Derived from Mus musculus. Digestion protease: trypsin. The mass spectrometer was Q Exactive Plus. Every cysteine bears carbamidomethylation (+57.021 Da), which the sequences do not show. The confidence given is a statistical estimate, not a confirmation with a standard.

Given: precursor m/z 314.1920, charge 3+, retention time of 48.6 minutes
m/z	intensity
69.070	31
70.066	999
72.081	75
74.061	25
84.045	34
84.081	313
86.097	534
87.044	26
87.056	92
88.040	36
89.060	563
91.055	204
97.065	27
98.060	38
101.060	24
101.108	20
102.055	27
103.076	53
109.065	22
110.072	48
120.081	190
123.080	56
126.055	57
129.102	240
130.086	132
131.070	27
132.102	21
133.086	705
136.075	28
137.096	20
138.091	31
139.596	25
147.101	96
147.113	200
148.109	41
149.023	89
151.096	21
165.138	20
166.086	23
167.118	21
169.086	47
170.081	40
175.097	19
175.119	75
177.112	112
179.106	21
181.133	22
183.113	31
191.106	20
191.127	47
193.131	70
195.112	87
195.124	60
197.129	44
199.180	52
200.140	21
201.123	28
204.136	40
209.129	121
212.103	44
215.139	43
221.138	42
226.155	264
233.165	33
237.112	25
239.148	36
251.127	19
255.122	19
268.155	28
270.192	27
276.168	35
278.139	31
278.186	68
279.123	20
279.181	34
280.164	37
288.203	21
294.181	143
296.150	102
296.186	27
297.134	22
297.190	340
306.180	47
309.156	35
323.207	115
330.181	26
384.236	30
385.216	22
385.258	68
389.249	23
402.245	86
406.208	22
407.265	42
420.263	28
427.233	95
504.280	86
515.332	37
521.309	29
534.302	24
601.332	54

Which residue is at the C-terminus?
Lysine, written K.

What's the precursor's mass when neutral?
939.554 Da, from (m/z − 1.00728) × 3.

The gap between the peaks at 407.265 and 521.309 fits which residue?
The residue matching the gap of 114.044 is asparagine (N), residue mass 114.043.

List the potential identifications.
KPPPNLFK (99%)

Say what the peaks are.
147.113 y1, 74.061 y1^2, 294.181 y2, 407.265 y3, 204.136 y3^2, 521.309 y4, 226.155 b2, 323.207 b3, 420.263 b4, 534.302 b5, 129.102 y1-H2O, 130.086 y1-NH3, 276.168 y2-H2O, 504.280 y4-NH3, 601.332 y5-NH3, 209.129 b2-NH3, 306.180 b3-NH3, 402.245 b4-H2O, 101.108 a1, 309.156 int. PPN, 406.208 int. PPPN, 70.066 imm(P), 84.081 imm(K-NH3), 86.097 imm(L/I), 87.056 imm(N), 120.081 imm(F)